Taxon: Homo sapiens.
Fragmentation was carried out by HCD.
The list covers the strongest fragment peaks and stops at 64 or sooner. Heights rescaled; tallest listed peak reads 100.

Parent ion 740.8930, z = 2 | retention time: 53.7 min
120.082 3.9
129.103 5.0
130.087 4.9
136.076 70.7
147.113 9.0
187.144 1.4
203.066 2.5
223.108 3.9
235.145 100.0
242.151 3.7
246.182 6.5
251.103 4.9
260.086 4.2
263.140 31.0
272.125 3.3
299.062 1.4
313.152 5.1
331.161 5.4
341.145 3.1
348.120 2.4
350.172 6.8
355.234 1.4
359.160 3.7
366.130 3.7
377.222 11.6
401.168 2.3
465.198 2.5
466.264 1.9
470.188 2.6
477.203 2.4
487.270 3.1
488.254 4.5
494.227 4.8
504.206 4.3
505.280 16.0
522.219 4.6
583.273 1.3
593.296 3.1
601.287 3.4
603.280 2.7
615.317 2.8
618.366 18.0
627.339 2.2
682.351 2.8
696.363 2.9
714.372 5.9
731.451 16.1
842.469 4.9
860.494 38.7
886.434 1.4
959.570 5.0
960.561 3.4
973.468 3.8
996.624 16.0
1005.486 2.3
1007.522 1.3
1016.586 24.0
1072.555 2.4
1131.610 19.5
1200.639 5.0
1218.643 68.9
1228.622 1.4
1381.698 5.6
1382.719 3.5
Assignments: y1-H2O 129.10 | y1-NH3 130.09 | Y immonium 136.08 | y1 147.11 | internal SD 203.07 | internal YS-CO 223.11 | a2 235.15 | internal LQ 242.15 | y2 246.18 | internal YS 251.10 | internal SDG 260.09 | b2 263.14 | internal DGV 272.13 | internal YSD-H2O 348.12 | b3 350.17 | internal LLQ 355.23 | internal YSD 366.13 | y3 377.22 | internal DGVE 401.17 | b4 465.20 | y4-H2O 487.27 | y4-NH3 488.25 | a5 494.23 | b5-H2O 504.21 | y4 505.28 | b5 522.22 | b6-H2O 603.28 | y5 618.37 | y12-H2O++ 682.35 | y6 731.45 | y7 860.49 | y8 959.57 | y9 1016.59 | y10 1131.61 | y11-H2O 1200.64 | y11 1218.64 | y12 1381.70
Call: VYSDGVELLQMVK (very strong, 99%)
Calculated monoisotopic mass: 1479.7643 Da | Precursor mass error: +4.8 ppm | Bond coverage: 12 of 12 | Taxon: Homo sapiens | Observed mass: 1479.771 Da | Residues the ladder does not order: none